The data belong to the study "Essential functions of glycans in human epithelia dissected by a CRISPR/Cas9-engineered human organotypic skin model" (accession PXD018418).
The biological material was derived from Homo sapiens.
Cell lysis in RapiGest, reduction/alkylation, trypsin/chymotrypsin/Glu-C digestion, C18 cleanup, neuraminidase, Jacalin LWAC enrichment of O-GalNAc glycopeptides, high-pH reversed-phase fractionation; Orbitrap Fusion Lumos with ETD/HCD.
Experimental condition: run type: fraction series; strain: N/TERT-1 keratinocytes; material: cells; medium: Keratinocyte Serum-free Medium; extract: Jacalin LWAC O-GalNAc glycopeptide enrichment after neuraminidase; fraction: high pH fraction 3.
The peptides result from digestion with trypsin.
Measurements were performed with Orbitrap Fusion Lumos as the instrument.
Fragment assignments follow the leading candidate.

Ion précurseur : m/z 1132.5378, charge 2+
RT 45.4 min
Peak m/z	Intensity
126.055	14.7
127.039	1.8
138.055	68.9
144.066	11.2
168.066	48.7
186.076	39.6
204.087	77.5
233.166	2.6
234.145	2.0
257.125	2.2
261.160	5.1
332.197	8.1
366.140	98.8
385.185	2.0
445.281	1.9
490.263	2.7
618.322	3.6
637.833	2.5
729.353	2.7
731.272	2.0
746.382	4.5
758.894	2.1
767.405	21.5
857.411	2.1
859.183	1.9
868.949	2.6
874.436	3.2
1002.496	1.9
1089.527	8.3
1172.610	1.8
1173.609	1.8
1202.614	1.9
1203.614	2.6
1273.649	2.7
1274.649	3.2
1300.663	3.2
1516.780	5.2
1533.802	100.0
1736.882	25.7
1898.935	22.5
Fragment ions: 234.145 (y2+) | 490.263 (y4+) | 618.322 (y5+) | 746.382 (y6+) | 874.436 (y7+) | 1002.496 (y8+) | 1089.527 (y9+) | 1202.614 (y10+) | 1273.649 (y11+) | 261.160 (b2+) | 332.197 (b3+) | 445.281 (b4+) | 1172.610 (b10+) | 1300.663 (b11+) | 729.353 (y6-NH3+) | 857.411 (y7-NH3+) | 233.166 (a2+) | 138.055 (ox HexNAc fragment) | 144.066 (ox HexNAc fragment) | 168.066 (ox HexNAc-2H2O) | 186.076 (ox HexNAc-H2O) | 204.087 (ox HexNAc) | 366.140 (ox HexHexNAc) | 767.405 (Y0++) | 868.949 (Y1++) | 1533.802 (Y0+) | 1736.882 (Y1+) | 257.125 (internal QQ) | 385.185 (internal QQQ) | 1173.609 (b10+ isotope) | 1203.614 (y10+ isotope) | 1274.649 (y11+ isotope)
Candidates: {"IFAISQQQQQQSK and O-linked sugar of composition HexNAc2Hex2 (+730.264 Da), position not fixed by the fragments": 0.90}